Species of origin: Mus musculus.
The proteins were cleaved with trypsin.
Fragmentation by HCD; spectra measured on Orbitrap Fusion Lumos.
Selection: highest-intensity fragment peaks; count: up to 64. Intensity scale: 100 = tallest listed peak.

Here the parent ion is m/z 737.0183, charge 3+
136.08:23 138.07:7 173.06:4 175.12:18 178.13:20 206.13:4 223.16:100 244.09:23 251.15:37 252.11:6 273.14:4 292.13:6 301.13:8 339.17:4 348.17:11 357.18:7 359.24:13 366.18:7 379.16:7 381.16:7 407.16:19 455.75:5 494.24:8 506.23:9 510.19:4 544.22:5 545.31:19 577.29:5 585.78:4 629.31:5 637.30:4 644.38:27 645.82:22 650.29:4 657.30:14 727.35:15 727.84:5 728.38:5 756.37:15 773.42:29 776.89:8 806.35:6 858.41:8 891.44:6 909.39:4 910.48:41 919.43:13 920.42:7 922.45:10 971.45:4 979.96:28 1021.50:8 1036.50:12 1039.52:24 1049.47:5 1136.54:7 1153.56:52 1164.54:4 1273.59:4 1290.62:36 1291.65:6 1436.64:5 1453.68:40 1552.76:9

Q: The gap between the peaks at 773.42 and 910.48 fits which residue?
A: Between the peaks lies a gap of 137.06, matching histidine (H), for which the residue mass is 137.06.

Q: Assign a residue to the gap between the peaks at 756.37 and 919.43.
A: A residue mass of 163.06, that of tyrosine (Y), matches the observed gap of 163.06.

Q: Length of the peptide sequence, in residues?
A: 19 residues.

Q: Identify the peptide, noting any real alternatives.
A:
- HIDGAYVYHNEHEVGEAIR, 99%

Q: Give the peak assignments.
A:
Imm-Y: 136.08
int. DG: 173.06
y1: 175.12
a2: 223.16
int. NE: 244.09
b2: 251.15
int. HN: 252.11
int. GAY: 292.13
b3-H2O: 348.17
int. IDGA: 357.18
y3: 359.24
b3: 366.18
int. HNE: 381.16
int. DGAY: 407.16
y8²⁺: 455.75
b5: 494.24
int. YHNE: 544.22
y5: 545.31
y10²⁺: 577.29
b10²⁺: 585.78
a6: 629.31
y11-NH3²⁺: 637.30
y6: 644.38
y11²⁺: 645.82
b11²⁺: 650.29
b6: 657.30
y12²⁺: 727.35
a7: 728.38
b7: 756.37
y7: 773.42
y13²⁺: 776.89
y14²⁺: 858.41
a8: 891.44
y8: 910.48
b8: 919.43
y16²⁺: 922.45
y17-NH3²⁺: 971.45
y17²⁺: 979.96
y9-H2O: 1021.50
y18²⁺: 1036.50
y9: 1039.52
y10-NH3: 1136.54
y10: 1153.56
y11-NH3: 1273.59
y11: 1290.62
b12: 1436.64
y12: 1453.68
y13: 1552.76

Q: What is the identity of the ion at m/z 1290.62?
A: For m/z 1290.62, the assignment is y11: the last 11 residues (HNEHEVGEAIR), charge 1+.